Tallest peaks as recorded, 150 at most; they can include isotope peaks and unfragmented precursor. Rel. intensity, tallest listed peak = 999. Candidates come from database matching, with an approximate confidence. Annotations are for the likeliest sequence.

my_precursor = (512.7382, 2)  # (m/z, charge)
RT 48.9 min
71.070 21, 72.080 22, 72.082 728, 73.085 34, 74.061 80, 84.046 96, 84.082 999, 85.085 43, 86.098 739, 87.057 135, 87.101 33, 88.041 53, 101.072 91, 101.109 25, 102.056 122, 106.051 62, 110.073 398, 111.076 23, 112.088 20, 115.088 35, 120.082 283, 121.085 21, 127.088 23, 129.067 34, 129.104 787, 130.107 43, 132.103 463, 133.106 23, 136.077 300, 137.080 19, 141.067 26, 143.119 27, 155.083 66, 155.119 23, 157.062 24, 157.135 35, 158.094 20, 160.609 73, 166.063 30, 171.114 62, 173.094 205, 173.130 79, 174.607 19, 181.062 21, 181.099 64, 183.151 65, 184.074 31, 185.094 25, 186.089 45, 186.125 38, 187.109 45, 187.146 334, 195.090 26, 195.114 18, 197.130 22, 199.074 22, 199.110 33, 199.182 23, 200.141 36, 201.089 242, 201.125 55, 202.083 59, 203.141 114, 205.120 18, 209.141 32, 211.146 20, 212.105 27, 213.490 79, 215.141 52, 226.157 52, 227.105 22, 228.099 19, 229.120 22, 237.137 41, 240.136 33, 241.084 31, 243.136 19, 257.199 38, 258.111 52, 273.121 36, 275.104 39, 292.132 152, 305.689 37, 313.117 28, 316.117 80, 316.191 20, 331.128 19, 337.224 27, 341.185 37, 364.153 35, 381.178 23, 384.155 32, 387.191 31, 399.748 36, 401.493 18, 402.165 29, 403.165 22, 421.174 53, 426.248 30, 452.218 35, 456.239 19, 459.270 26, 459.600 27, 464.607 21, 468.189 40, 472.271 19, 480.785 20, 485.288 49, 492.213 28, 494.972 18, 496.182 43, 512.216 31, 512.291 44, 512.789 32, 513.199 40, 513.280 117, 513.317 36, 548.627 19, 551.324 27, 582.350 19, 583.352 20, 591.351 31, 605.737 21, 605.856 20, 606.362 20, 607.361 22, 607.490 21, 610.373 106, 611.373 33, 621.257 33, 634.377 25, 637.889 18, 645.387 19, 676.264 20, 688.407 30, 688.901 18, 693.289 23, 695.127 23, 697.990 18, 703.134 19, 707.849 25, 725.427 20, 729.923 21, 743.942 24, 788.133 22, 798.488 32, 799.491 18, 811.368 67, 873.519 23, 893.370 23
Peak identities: y1 at 132.103; y2 at 203.141; b2 at 201.089; b3 at 364.153; b4 at 492.213; b5 at 621.257; b8 at 893.370; y4-NH3 at 387.191; a2 at 173.094; int. SNA at 273.121; int. ESN-H2O at 313.117; int. ESN at 331.128; int. ESNA at 402.165; int. EYQ-H2O at 403.165; int. EYQ at 421.174; Imm-E-H2O at 84.046; Imm-L/I at 86.098; Imm-N at 87.057; Imm-Q at 101.072; Imm-E at 102.056; Imm-Y at 136.077; Imm-L/I M+1 at 87.101; y1 M+1 at 133.106; Imm-Y M+1 at 137.080
Proposed sequence: AEYQESNAL (0.99)
Mods: none | Error: +10.7 ppm | Explained intensity: 27% | Cleavages seen: 6 of 8 | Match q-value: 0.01 | Source protein: Phosphoribosylformylglycinamidine synthase (PFAS, O15067) | Location: 557-565 | Measured neutral mass: 1023.462 Da

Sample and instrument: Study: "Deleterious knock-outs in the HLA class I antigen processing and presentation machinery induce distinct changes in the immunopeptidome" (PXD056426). The sample is from Homo sapiens. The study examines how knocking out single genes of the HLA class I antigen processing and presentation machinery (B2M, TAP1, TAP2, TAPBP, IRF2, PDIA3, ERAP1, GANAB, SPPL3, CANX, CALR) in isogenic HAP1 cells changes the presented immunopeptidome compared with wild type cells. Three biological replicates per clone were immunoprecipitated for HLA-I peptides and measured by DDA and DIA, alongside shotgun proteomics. Sample conditions: strain: HAP1; material: cultured cells; extract: HLA class I immunopeptides (W6/32 immunoprecipitation). These are peptides measured without any protease digest. Instrument used: Q Exactive HF. Fragmentation used: HCD.